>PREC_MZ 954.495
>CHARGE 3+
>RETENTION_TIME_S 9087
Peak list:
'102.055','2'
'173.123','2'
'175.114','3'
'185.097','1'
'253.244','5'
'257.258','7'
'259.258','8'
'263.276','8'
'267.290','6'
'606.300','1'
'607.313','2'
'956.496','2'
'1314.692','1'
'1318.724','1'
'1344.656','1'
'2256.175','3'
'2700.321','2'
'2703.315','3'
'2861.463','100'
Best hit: [TMTpro]-GEDPSELVTTVDQVVC[Carbamidomethyl]LESARPR
Probability: 60%
Observed mass: 2860.463 Da
Fragment annotation: 102.055 Imm-E; 606.300 b3; 1314.692 y11; 2256.175 y20; 2861.463 precursor

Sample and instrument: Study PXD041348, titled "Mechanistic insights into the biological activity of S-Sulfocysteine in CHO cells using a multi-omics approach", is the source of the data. The origin of the sample is Cricetulus griseus. Sample details: run type: fraction series; strain: CHO-K1 GS; material: cells; extract: tryptic peptides, high pH reversed-phase fraction; fraction: fraction 2. The peptides result from digestion with trypsin. These spectra were measured on timsTOF Pro.